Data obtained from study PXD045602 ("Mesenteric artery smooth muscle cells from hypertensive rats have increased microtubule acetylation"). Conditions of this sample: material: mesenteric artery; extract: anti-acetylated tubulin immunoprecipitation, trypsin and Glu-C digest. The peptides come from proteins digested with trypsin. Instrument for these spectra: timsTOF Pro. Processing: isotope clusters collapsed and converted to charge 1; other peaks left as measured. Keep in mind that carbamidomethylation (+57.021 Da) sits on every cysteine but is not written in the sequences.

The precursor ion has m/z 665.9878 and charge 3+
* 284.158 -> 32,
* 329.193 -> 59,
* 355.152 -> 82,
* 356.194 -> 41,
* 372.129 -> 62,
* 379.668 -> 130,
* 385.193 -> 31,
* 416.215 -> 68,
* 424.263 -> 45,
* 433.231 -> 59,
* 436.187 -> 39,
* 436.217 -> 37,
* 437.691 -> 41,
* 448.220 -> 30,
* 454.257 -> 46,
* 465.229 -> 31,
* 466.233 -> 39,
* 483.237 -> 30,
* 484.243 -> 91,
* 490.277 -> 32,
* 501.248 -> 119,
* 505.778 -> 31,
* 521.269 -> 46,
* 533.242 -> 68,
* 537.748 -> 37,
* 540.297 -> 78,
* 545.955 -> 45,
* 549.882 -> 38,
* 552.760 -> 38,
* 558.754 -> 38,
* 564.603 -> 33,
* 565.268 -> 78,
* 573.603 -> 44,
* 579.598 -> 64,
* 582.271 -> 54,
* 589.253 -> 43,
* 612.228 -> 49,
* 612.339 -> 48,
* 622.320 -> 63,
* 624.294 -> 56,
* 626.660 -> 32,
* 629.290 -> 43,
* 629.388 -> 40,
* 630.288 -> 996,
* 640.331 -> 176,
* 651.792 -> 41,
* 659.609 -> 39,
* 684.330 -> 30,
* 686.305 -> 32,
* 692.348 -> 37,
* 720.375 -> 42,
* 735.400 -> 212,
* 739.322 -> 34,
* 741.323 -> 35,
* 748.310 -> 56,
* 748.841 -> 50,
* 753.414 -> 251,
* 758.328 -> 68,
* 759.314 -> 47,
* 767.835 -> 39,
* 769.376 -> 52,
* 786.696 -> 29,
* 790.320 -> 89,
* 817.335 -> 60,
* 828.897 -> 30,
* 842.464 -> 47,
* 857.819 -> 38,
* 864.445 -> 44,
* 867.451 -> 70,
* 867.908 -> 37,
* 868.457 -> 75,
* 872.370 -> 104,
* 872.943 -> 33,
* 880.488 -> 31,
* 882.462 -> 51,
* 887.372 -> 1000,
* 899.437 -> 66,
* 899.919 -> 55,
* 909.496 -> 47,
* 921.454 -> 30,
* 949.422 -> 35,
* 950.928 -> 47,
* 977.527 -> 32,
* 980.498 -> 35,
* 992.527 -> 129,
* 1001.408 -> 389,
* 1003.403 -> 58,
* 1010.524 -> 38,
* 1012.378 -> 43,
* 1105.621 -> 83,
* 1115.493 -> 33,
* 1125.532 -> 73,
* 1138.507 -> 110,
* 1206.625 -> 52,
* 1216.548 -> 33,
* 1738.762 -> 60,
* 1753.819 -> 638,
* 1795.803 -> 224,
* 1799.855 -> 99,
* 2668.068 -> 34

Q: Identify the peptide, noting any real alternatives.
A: LEPSGPISTINPCPPCKE
Probability: 99%

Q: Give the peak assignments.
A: int NPC 372.129, int STIN 416.215, y3 436.187, b5-H2O 466.233, int PPCK 483.237, b5 484.243, y4 533.242, int PCPPC 612.228, y5 630.288, y11²⁺ 651.792, y6 790.320, y15²⁺ 828.897, b9-H2O 864.445, b9 882.462, y7 887.372, b10-H2O 977.527, y8 1001.408, b12 1206.625, y16 1753.819